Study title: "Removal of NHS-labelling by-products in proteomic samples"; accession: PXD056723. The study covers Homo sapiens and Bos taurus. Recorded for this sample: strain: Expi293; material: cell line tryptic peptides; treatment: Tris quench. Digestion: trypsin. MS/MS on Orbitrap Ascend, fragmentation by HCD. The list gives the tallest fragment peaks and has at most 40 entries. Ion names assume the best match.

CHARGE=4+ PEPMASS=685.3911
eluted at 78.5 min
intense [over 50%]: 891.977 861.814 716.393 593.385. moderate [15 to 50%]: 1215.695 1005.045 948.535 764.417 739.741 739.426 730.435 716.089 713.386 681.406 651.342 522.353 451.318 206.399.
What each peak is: 451.318 y1 +K[TMTpro], 522.353 y2 +A, 593.385 y3 +A, 651.342 b3 +[TMTpro]-MQS, 764.417 b4 +I, 891.977 b10 2+, 739.741 b14 3+
Matches:
1. [TMTpro]-MQSINEDLK[TMTpro]DILHAAK[TMTpro] (confidence 99%)
Mods: a TMTpro tag on the N-terminus, a TMTpro tag on K9 and a TMTpro tag on K16 | Molecular formula: C102[13C]21H207N25[15N]6O35S | Calculated monoisotopic mass: 2737.5618 Da | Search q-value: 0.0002 | Precursor neutral mass: 2737.535 Da